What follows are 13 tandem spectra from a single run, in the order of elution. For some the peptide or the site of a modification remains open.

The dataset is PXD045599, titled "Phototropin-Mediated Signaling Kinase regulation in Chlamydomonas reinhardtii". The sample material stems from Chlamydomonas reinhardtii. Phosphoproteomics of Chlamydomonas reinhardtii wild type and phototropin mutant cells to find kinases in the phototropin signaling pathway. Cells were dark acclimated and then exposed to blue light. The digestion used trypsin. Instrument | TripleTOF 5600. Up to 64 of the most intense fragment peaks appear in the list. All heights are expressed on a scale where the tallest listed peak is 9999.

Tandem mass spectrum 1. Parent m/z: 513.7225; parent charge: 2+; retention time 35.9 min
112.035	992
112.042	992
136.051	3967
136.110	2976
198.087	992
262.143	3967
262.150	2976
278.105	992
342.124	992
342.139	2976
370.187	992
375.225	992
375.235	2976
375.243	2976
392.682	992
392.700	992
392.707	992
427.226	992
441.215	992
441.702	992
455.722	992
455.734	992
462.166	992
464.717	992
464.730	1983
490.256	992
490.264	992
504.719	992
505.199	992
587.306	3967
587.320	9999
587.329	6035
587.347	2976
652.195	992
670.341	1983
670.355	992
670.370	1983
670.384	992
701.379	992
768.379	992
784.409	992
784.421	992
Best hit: GSNT(ph)PDISR, 0.98
Molecular formula: C37H64N13O19P; Cleavages seen: 4 of 8; Species: Chlamydomonas reinhardtii
Peak assignments: 262.150 y2; 375.235 y3; 490.264 y4; 587.320 y5; 652.195 b6; 670.355 y6-H3PO4; 784.409 y7-H3PO4; 392.700 y7-H3PO4++; 342.139 b4-H3PO4; 464.730 precursor-H3PO4++; 504.719 precursor-H2O++; 505.199 precursor-NH3++

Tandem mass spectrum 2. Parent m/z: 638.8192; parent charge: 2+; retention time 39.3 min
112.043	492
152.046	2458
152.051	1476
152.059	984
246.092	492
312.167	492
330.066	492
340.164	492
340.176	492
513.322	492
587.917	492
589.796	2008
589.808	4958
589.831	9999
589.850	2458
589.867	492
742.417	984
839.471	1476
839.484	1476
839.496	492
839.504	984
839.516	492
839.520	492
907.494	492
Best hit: GGS(ph)RPGTAIAGPR, 0.90
Molecular formula: C49H86N19O19P; Cleavages seen: 3 of 12; Species: Chlamydomonas reinhardtii
Peak assignments: 513.322 y5; 742.417 y8; 839.471 y9; 312.167 y3-NH3; 340.176 b4-H3PO4; 589.831 precursor-H3PO4++

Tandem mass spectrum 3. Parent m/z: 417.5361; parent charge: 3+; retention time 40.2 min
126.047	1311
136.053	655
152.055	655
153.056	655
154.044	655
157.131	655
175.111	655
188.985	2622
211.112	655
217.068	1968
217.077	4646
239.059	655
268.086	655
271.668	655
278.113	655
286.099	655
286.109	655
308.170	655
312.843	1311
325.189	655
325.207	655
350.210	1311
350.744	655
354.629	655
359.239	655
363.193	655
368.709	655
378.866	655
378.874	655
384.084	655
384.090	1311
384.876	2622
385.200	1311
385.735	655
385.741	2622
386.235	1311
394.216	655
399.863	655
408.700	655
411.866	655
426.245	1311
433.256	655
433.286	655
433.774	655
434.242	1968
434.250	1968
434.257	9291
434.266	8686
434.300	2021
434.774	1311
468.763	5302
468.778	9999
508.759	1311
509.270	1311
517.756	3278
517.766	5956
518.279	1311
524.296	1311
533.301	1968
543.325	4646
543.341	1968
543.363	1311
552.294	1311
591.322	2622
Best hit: SES(ph)PARPSALR, 0.99
Molecular formula: C48H84N17O20P; Cleavages seen: 6 of 10; Species: Chlamydomonas reinhardtii
Peak assignments: 359.239 y3; 543.325 y5; 350.210 y6++; 385.735 y7++; 434.266 y8++; 517.756 y9++; 384.084 b3; 468.778 y9-H3PO4++; 508.759 y9-H2O++; 533.301 y10-H3PO4++; 286.099 b3-H3PO4; 384.876 precursor-H3PO4+++; 411.866 precursor-NH3+++

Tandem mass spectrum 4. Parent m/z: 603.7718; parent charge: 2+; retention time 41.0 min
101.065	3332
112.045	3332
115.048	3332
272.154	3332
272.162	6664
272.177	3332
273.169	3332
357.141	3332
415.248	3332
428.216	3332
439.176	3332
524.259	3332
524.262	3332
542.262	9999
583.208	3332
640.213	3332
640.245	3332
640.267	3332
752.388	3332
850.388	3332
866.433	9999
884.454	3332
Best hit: GGQGGPLGGSS(ph)PR, 0.90; GGQGGPLGGS(ph)SPR, 0.10
Molecular formula: C45H76N17O20P; Cleavages seen: 5 of 12; Species: Chlamydomonas reinhardtii
Peak assignments (first sequence): 272.177 y2; 439.176 y3; 640.245 y6; 850.388 y8; 115.048 b2; 542.262 y6-H3PO4; 866.433 y10-H3PO4

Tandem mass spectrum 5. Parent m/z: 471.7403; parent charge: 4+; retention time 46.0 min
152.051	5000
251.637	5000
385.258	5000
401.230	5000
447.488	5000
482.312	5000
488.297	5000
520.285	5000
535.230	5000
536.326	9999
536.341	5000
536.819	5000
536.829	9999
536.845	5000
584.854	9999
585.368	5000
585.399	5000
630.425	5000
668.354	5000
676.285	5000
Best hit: (pyro)-QKS(ph)KT(ph)PPPRPAAPPLR, 0.90
Molecular formula: C78H132N24O26P2; Cleavages seen: 5 of 15; Species: Chlamydomonas reinhardtii
Peak assignments: 385.258 y3; 482.312 y4; 536.326 y10++; 584.854 y11++; 535.230 b4; 536.829 y10++ M+1

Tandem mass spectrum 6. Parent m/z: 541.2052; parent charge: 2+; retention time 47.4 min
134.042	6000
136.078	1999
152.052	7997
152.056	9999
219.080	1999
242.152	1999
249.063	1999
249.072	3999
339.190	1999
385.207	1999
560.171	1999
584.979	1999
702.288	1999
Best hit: AALEDSDMDD, 0.90
Molecular formula: C41H64N10O22S; Cleavages seen: 4 of 9; Species: Chlamydomonas reinhardtii
Peak assignments: 134.042 y1; 249.072 y2; 385.207 b4; 702.288 b7

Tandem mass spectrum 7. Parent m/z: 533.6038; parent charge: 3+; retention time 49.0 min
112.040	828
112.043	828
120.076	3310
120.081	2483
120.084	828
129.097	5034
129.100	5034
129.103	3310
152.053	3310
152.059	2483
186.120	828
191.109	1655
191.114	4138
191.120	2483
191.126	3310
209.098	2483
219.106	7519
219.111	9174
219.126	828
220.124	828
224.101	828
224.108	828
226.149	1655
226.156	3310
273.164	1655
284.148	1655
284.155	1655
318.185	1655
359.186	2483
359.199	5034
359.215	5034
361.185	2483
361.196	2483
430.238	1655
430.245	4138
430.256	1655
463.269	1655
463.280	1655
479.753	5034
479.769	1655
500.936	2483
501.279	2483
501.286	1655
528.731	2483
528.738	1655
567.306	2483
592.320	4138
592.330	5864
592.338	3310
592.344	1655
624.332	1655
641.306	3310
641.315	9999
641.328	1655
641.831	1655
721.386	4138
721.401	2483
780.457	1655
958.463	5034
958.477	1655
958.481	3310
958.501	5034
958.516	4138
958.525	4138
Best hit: FAVPKPAS(ph)PGHAPSR, 0.99
Molecular formula: C69H108N21O21P; Cleavages seen: 8 of 14; Species: Chlamydomonas reinhardtii
Peak assignments: 359.199 y3; 430.238 y4; 567.306 y5; 284.155 y5++; 624.332 y6; 721.386 y7; 361.196 y7++; 528.738 y10++; 641.306 y12++; 219.111 b2; 318.185 b3; 958.481 y10-H3PO4; 479.753 y10-H3PO4++; 592.320 y12-H3PO4++; 780.457 b8-H3PO4; 958.463 b9-NH3; 191.120 a2; 500.936 precursor-H3PO4+++; 120.081 imm. F

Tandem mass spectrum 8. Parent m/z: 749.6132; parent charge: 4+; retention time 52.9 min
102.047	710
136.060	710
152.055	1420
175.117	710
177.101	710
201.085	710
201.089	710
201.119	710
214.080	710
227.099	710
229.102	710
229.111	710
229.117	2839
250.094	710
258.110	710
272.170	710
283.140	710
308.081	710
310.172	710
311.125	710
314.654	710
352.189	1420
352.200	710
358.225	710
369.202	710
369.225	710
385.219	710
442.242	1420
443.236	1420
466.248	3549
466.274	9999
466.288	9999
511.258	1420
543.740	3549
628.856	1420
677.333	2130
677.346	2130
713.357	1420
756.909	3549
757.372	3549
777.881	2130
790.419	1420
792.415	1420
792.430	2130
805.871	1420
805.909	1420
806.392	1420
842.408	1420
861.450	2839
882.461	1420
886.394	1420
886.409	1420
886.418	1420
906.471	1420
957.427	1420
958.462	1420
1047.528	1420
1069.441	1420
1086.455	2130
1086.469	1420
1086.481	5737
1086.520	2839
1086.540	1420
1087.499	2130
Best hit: KGGAAGSGGNEAEVEAGEAGLPERPAS(ph)PPPR, 0.90
Molecular formula: C121H196N39O48P; Cleavages seen: 13 of 30; Species: Chlamydomonas reinhardtii
Peak assignments: 175.117 y1; 272.170 y2; 369.225 y3; 466.274 y4; 1086.520 y9; 677.333 y12++; 805.871 y15++; 385.219 b5; 442.242 b6; 757.372 b10; 886.394 b11; 957.427 b12; 1086.481 b13; 543.740 b13++; 352.200 y3-NH3; 756.909 y15-H3PO4++; 792.415 y16-H3PO4++; 906.471 y18-H3PO4++; 511.258 b7-H2O; 1069.441 b13-NH3

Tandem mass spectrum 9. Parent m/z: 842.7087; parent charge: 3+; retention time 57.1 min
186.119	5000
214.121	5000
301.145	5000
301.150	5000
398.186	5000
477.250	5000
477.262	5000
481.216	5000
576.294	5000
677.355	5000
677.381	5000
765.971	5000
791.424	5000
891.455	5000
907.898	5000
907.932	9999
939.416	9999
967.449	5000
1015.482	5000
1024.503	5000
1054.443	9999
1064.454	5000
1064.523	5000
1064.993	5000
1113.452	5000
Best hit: GGVSPSEALAS(ph)RS(ph)IDM(ox)DTVQSSR, 0.65; GGVSPS(ph)EALAS(ph)RSIDM(ox)DTVQSSR, 0.15; GGVSPS(ph)EALASRS(ph)IDM(ox)DTVQSSR, 0.05; another sequence or form, 0.15
Species: Chlamydomonas reinhardtii
Peak assignments (first sequence): 677.355 y6; 939.416 y8; 1054.443 y9; 1113.452 y19++; 301.150 b4; 907.898 y16-H3PO4++

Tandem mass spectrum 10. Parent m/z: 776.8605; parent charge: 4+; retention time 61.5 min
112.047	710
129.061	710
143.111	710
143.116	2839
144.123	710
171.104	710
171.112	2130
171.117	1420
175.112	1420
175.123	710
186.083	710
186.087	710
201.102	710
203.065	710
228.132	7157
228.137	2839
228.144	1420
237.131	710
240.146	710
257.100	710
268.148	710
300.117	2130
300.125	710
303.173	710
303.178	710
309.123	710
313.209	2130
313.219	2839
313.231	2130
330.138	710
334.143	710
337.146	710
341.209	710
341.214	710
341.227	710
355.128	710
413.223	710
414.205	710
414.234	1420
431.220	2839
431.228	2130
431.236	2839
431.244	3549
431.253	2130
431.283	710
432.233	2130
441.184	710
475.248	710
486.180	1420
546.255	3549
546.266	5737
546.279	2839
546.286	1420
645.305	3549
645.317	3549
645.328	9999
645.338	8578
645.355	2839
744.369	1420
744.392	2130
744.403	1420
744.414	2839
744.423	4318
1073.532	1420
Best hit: AVGLPSDADM(ox)GNS(ph)EVGHNALGSGQVVDQGAR, 0.45; AVGLPS(ph)DADM(ox)GNSEVGHNALGSGQVVDQGAR, 0.40
Peak assignments (first sequence): 303.178 y3; 431.236 y4; 546.266 y5; 645.328 y6; 744.403 y7; 1073.532 y11; 171.112 b2; 228.132 b3; 341.214 b4; 228.144 y2-H2O; 413.223 y4-H2O; 414.205 y4-NH3; 143.116 a2; 300.117 int. PSD; 330.138 int. GSGQ; 486.180 int. PSDAD

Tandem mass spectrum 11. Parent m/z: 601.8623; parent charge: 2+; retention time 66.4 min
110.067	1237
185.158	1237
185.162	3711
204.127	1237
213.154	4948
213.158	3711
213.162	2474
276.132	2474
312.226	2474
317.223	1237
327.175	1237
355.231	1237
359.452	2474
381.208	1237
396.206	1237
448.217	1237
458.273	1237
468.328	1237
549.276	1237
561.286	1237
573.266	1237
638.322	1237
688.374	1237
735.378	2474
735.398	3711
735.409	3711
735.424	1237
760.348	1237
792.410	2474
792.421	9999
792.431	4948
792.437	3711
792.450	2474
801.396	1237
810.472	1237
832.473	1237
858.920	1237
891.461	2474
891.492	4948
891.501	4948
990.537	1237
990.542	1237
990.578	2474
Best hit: VLVVGPTGYIGK, 0.90
Molecular formula: C57H95N13O15; Cleavages seen: 5 of 11; Species: Chlamydomonas reinhardtii
Peak assignments: 317.223 y3; 735.409 y7; 792.421 y8; 891.492 y9; 990.578 y10; 213.158 b2; 312.226 b3; 185.162 a2

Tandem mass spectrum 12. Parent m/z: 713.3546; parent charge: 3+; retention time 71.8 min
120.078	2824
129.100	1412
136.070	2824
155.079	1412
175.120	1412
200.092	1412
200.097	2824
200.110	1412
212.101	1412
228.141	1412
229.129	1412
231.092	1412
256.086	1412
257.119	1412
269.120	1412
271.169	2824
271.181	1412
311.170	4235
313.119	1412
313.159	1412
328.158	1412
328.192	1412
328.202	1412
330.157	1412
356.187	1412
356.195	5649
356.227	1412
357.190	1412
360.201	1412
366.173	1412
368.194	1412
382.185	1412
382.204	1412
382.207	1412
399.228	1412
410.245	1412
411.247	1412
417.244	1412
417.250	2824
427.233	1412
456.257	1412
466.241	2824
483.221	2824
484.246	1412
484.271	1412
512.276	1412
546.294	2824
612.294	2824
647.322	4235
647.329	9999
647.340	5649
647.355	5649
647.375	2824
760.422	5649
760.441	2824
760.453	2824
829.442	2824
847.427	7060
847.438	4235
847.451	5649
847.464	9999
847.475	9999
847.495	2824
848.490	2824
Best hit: AGAVGAGVAGAGGS(ph)EVSLTELER, 0.85; another sequence or form, 0.15
Molecular formula: C85H145N26O36P; Cleavages seen: 9 of 22
Peak assignments: 175.120 y1; 417.244 y3; 546.294 y4; 647.340 y5; 760.422 y6; 847.451 y7; 356.195 b5; 427.233 b6; 484.246 b7; 399.228 y3-H2O; 829.442 y7-H2O; 466.241 b7-H2O; 328.202 a5; 456.257 a7

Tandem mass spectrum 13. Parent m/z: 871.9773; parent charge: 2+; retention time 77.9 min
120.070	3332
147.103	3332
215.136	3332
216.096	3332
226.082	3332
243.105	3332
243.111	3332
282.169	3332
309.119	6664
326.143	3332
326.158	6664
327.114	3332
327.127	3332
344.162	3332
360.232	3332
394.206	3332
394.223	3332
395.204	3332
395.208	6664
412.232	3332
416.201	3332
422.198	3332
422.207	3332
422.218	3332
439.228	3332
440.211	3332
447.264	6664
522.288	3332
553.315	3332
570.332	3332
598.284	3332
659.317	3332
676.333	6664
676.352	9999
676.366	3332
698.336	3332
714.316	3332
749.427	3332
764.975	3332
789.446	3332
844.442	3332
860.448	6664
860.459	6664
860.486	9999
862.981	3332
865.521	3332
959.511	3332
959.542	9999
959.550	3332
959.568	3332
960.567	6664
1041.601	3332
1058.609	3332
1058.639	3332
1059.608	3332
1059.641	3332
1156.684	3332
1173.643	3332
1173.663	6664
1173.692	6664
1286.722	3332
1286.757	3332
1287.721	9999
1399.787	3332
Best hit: QNTLLDVVAINDSGGVK, 0.99
Molecular formula: C74H127N21O27; Cleavages seen: 11 of 16; Species: Chlamydomonas reinhardtii
Peak assignments: 360.232 y4; 447.264 y5; 676.333 y7; 395.208 y8++; 860.448 y9; 959.511 y10; 1058.609 y11; 1173.643 y12; 1286.722 y13; 1399.787 y14; 243.111 b2; 344.162 b3; 570.332 b5; 659.317 y7-NH3; 422.218 y9-NH3++; 226.082 b2-NH3; 326.143 b3-H2O; 327.127 b3-NH3; 439.228 b4-H2O; 440.211 b4-NH3; 862.981 precursor-H2O++; 1059.608 y11 M+1